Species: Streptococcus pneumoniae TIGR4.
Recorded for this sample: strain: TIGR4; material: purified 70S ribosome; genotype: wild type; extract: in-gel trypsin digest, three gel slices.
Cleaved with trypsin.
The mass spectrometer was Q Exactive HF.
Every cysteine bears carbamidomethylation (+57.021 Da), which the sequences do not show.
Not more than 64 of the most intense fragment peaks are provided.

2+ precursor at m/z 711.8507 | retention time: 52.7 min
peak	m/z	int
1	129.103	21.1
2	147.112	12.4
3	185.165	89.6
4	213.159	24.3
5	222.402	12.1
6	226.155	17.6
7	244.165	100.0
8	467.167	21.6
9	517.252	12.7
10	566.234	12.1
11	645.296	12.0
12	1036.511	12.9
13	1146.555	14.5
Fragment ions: 147.112 -> y1, 244.165 -> y2, 517.252 -> y5, 213.159 -> b2, 129.103 -> y1-H2O, 226.155 -> y2-H2O, 185.165 -> a2
Best hit: VIDGFM(+15.99)VQTGDPK
Certainty: strong, 90%
PTMs: oxidation on M6
Monoisotopic mass: 1421.6861 Da
Explained intensity: 77%
Cleavages seen: 4 of 12
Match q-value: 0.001
Protein's organism: Streptococcus pneumoniae
Precursor neutral mass: 1421.687 Da